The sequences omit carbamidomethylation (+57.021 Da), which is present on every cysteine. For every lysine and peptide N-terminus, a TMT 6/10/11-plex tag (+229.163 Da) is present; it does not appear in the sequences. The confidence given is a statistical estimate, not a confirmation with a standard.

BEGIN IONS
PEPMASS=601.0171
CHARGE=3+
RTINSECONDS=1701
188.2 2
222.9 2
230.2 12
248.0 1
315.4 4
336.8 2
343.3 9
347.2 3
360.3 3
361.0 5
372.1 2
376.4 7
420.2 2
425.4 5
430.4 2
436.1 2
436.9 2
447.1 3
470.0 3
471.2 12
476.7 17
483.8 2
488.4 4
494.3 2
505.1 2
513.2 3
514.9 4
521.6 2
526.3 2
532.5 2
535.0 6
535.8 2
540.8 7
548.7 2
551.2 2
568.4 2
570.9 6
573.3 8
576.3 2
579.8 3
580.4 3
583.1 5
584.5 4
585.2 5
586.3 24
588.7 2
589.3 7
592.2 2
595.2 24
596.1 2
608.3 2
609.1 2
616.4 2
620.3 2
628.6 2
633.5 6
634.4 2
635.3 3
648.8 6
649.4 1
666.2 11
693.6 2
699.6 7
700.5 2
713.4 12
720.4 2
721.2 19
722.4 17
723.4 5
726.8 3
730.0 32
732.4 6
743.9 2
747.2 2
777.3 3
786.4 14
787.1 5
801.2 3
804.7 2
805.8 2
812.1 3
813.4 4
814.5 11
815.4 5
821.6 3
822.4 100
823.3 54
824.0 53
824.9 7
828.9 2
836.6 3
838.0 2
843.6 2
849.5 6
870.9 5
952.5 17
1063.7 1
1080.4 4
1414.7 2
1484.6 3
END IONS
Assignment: none found

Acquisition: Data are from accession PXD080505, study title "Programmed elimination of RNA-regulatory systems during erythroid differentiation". Species listed for the study: Homo sapiens and Mus musculus. Recorded for this sample: material: sorted blood reticulocytes; method: TMT multiplexed, SPS-MS3 with FAIMS; fraction: BPRP fraction 10. Peptides were generated by digestion with trypsin. Fragmentation method: CID. Fragment masses are of low resolution, good to about 0.5 m/z.